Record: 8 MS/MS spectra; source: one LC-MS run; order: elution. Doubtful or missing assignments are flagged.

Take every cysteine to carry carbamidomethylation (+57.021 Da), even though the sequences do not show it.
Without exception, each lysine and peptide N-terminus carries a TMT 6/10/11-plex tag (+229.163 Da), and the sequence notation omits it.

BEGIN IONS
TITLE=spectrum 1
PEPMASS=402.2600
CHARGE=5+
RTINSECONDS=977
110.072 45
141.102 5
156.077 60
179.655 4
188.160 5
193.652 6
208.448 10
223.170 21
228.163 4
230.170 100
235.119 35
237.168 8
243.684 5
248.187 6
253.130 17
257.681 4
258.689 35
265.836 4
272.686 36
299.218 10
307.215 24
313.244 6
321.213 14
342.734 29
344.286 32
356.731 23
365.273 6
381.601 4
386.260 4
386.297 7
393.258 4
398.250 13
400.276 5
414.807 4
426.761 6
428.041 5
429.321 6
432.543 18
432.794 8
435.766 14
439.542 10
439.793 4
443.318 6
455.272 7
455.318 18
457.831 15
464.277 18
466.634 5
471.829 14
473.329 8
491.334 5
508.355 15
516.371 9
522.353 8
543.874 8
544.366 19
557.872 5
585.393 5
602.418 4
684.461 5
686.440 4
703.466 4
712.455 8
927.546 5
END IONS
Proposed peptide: no reliable match

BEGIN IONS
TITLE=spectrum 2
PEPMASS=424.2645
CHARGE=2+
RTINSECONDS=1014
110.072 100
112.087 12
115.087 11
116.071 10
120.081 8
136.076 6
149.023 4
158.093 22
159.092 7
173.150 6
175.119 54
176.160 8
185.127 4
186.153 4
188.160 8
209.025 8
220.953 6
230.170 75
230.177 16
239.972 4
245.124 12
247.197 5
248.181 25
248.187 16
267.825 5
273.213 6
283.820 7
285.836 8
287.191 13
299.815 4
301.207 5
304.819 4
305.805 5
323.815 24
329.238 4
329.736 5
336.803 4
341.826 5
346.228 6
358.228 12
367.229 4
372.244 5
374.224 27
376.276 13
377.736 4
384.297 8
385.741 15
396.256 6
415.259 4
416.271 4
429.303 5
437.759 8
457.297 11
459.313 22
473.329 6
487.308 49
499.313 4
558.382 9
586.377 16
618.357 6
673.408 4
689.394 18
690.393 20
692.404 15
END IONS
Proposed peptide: no reliable match

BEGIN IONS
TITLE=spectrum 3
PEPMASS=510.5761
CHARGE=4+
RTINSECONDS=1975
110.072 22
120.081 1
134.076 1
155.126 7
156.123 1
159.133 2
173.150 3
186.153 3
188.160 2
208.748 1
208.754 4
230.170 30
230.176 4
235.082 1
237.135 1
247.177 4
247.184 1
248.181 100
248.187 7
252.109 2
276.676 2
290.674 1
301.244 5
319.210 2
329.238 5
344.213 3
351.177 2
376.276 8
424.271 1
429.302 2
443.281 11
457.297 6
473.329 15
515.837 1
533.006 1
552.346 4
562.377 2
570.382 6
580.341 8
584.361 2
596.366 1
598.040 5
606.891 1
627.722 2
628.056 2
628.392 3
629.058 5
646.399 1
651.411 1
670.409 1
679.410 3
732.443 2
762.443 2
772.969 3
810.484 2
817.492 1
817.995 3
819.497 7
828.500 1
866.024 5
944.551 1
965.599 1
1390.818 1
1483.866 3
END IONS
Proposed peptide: none found

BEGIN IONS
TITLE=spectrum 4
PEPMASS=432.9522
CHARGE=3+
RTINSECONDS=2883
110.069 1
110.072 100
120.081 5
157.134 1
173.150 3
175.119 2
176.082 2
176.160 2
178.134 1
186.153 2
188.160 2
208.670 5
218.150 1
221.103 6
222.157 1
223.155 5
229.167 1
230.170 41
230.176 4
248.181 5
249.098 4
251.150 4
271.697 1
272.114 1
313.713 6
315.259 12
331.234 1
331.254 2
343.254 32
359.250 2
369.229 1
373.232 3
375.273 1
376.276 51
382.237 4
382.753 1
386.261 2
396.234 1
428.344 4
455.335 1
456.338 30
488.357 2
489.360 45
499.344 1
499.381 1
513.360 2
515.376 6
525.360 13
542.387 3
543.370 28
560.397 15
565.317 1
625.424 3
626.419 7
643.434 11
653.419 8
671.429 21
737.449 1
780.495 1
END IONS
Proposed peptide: LLSQHLK
Probability: 90%
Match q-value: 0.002
Assignments: 110.072 is immonium H; 223.155 is HL-CO internal; 230.170 is whole tag; 251.150 is HL internal; 313.713 is y3++; 315.259 is a1+; 343.254 is b1+; 359.250 is y1-NH3+; 369.229 is y4-NH3++; 376.276 is y1+; 396.234 is b5-NH3++; 428.344 is a2+; 456.338 is b2+; 489.360 is y2+; 515.376 is a3+; 525.360 is b3-H2O+; 543.370 is b3+; 626.419 is y3+; 643.434 is a4+; 653.419 is b4-H2O+; 671.429 is b4+; 737.449 is y4-NH3+

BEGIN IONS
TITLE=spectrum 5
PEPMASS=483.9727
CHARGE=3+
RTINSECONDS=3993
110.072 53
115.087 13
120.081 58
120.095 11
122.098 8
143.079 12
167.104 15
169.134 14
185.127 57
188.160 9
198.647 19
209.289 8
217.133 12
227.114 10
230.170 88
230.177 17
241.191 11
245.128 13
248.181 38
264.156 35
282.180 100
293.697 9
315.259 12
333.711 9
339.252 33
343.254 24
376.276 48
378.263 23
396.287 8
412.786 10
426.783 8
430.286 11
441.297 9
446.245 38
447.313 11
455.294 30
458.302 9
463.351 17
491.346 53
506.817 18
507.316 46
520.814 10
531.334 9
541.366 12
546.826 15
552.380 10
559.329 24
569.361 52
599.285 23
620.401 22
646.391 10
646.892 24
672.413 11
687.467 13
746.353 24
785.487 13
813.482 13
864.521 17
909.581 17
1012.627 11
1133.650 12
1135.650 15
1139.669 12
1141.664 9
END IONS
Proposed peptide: ISRPFLMK
Probability: 90%
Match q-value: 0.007; Protein's organism: Homo sapiens
Assignments: 120.081 is immonium F; 230.170 is whole tag; 293.697 is b3++; 315.259 is a1+; 333.711 is b4-NH3++; 343.254 is b1+; 376.276 is y1+; 430.286 is b2+; 507.316 is y2+; 569.361 is b3-NH3+; 620.401 is y3+; 813.482 is b5-NH3+; 864.521 is y5+

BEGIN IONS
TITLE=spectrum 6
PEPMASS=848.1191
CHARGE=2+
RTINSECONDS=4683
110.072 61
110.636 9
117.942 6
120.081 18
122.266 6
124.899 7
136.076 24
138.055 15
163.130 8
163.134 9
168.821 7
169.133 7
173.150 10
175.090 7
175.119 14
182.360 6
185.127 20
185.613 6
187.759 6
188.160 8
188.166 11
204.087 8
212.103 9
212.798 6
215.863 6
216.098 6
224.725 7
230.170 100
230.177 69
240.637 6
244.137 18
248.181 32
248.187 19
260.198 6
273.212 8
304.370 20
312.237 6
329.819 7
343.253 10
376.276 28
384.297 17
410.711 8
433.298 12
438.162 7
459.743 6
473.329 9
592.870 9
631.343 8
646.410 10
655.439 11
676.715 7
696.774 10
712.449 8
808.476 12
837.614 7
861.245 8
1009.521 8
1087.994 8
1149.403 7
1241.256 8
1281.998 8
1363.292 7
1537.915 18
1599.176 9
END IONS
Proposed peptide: no reliable match

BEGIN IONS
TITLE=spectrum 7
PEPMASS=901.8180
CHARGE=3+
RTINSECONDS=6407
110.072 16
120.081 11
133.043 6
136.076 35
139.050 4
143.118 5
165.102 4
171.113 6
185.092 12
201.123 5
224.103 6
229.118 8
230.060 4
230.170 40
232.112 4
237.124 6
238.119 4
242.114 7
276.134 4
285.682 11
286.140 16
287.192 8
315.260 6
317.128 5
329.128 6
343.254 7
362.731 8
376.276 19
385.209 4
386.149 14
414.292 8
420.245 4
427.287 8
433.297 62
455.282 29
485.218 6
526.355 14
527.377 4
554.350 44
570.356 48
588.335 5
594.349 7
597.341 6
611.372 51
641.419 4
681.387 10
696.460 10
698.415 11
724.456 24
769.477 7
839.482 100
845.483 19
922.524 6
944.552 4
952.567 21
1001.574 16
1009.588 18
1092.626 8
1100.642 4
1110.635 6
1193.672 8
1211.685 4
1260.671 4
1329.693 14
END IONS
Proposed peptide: unknown
A peptide near this m/z would explain some peaks: LALNQISQISMK (2+), giving 376.276 is y1+; 414.292 is b2+; 527.377 is b3+; 594.349 is y3+; 641.419 is b4+; 769.477 is b5+; 922.524 is y6+

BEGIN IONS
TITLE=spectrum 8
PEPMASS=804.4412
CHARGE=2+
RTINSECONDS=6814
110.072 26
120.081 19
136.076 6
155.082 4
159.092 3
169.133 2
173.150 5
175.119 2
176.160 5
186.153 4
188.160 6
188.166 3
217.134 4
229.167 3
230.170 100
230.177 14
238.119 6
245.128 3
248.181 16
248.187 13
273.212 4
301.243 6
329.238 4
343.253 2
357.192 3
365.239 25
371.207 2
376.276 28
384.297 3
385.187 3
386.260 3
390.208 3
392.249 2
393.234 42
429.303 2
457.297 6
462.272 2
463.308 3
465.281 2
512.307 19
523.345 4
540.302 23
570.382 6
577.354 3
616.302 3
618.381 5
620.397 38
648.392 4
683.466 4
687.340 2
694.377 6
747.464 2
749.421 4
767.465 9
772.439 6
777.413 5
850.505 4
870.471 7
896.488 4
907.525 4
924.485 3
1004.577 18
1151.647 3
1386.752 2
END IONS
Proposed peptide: YFPGM(ox)FPFK
Probability: 90%
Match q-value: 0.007; Protein's organism: Homo sapiens
Assignments: 120.081 is immonium F; 136.076 is immonium Y; 230.170 is whole tag; 365.239 is a1+; 376.276 is y1+; 393.234 is b1+; 512.307 is a2+; 523.345 is y2+; 540.302 is b2+; 620.397 is y3+; 694.377 is b4+; 767.465 is y4+; 772.439 is precursor-CH4SO++; 777.413 is b5-CH4SO+; 850.505 is y5-CH4SO+; 907.525 is y6-CH4SO+; 924.485 is b6-CH4SO+; 1004.577 is y7-CH4SO+; 1151.647 is y8-CH4SO+

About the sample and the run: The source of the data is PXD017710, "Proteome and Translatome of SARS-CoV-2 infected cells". Organism(s): Homo sapiens. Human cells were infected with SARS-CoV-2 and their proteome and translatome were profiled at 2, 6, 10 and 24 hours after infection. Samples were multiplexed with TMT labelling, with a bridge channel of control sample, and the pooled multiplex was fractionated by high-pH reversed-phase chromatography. Methanol/chloroform precipitation, urea lysis, LysC/trypsin digestion, C18 SepPak desalting, TMT labelling, pooling, high-pH reversed-phase fractionation (8 fractions); Q Exactive HF. Sample details: run type: fraction series; material: cells; fraction: 8. Digest: trypsin. Fragmentation by HCD; spectra measured on Q Exactive HF.